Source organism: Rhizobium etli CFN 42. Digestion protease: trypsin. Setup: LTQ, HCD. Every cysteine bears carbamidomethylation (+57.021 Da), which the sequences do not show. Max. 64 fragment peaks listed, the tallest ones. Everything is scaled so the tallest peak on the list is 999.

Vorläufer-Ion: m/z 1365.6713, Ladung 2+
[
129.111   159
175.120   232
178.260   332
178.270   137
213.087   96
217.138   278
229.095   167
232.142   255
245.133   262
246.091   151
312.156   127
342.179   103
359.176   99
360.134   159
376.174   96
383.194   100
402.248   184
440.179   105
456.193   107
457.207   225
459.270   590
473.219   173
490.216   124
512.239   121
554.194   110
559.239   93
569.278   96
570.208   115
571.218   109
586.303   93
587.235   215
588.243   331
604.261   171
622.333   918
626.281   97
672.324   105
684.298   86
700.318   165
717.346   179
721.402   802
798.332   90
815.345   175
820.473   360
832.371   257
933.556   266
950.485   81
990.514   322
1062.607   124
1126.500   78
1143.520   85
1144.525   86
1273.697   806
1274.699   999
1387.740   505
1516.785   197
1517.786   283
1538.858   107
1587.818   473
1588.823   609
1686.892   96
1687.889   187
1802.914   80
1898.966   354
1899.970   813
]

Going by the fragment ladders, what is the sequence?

In neutral form, the 2+ precursor at m/z 1365.6713 has a mass of 2729.328 Da.

y series, reading in from the C-terminus, initial value water plus a proton (19.018):
y1 175.120: +156.102 = R
y2 232.142: +57.022 = G
y4 402.248: +170.106 = perhaps A + V, or G + L/I (order unknown)
y5 459.270: +57.022 = G
y6 622.333: +163.063 = Y
y7 721.402: +99.069 = V
y8 820.473: +99.071 = V
y9 933.556: +113.083 = L/I
y10 1062.607: +129.051 = E
y12 1273.697: +211.090 = perhaps N + P (order unknown)
y13 1387.740: +114.043 = N
y14 1516.785: +129.045 = E
y15 1587.818: +71.033 = A
y16 1686.892: +99.074 = V
y18 1898.966: +212.074 = perhaps D + P (order unknown)
How far from the last y ion to MH+? 831.37 = a gap, left open

For the b series, read from the N-terminus and start from a proton (1.007):
b2 245.133: +244.126 = perhaps F + P, or L/I + M (order unknown)
b3 376.174: +131.041 = M
b4 490.216: +114.042 = N
b5 604.261: +114.045 = N
b6 717.346: +113.085 = L/I
b7 832.371: +115.025 = D
b ion 1143.520: +311.149 = a gap, left open

Together the steps give [244.126]MNNLD[212.074]VAEN[211.090]ELVVYG[170.106]GR, with each open stretch written as its mass. Each L may be isoleucine.

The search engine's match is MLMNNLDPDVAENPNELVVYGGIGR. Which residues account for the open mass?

244.126 Da is ML, whose residues add up to 244.125.
212.074 Da is PD, whose residues add up to 212.080.
211.090 Da is PN, whose residues add up to 211.096.
170.106 Da is GI, whose residues add up to 170.106.
The peptide's calculated mass is 2729.315 Da.

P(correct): 99%
Ion assignments: 175.12 = y1, 213.09 = internal DP, 217.14 = a2, 229.10 = internal NN, 232.14 = y2, 245.13 = b2, 246.09 = internal MN, 312.16 = internal PDV, 342.18 = internal NNL, 359.18 = internal LMN, 360.13 = internal MNN, 376.17 = b3, 383.19 = internal PDVA, 402.25 = y4, 457.21 = internal NNLD, 459.27 = y5, 473.22 = internal LMNN, 490.22 = b4, 512.24 = internal PDVAE, 587.24 = b5-17, 604.26 = b5, 622.33 = y6, 626.28 = internal PDVAEN, 700.32 = b6-17, 717.35 = b6, 721.40 = y7, 815.35 = b7-17, 820.47 = y8, 832.37 = b7, 933.56 = y9, 1062.61 = y10, 1126.50 = b10-17, 1143.52 = b10, 1144.53 = b10 13C, 1273.70 = y12, 1274.70 = y12 13C, 1387.74 = y13, 1516.79 = y14, 1517.79 = y14 13C, 1587.82 = y15, 1588.82 = y15 13C, 1686.89 = y16, 1687.89 = y16 13C, 1898.97 = y18